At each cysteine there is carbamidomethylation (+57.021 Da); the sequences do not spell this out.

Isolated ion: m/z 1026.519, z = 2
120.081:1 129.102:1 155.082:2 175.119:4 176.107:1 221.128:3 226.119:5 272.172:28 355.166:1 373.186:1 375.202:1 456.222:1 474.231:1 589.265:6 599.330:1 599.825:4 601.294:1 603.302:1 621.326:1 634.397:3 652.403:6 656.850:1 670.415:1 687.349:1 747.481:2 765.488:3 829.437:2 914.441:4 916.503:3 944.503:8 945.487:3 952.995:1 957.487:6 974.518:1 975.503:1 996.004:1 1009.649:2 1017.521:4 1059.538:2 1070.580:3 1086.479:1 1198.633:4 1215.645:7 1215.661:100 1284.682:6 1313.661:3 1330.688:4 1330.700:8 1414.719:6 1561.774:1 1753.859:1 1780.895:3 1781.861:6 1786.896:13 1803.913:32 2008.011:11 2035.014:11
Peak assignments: 120.081 [F immonium] | 155.082 [int. PG] | 175.119 [y1] | 221.128 [a2] | 226.119 [int. PGA] | 272.172 [y2] | 373.186 [int. PGAF] | 456.222 [b5-H2O] | 474.231 [b5] | 589.265 [int. PGAFTN(+0.98)] | 599.330 [y10-H2O²⁺] | 599.825 [y10-NH3²⁺] | 829.437 [y7-NH3] | 957.487 [y8-NH3] | 974.518 [y8] | 1017.521 [parent-H2O²⁺] | 1070.580 [y9-NH3] | 1198.633 [y10-NH3] | 1215.661 [y10] | 1313.661 [y11-NH3] | 1330.688 [y11] | 1414.719 [y12-NH3] | 1561.774 [y13-NH3] | 1786.896 [y16-NH3] | 1803.913 [y16]
Ranking:
* FTPGAFTN(+0.98)QIQAAFREPR - 0.90
Mods: deamidation on N8
Elemental formula: C93H138N26O27
Monoisotopic mass: 2051.0225 Da
Backbone bonds with an ion: 7 of 17
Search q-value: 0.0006

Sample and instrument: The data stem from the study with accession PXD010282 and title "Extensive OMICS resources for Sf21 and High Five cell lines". Species in the dataset: Spodoptera frugiperda and Trichoplusia ni. The sample: strain: High Five; material: cells; extract: tryptic peptides, high pH reversed-phase prefractionated; method: MaxQuant Andromeda peak list, HCD FTMS. Digestion protease: trypsin. Fragments with a clear isotope pattern were recalculated as singly charged ions.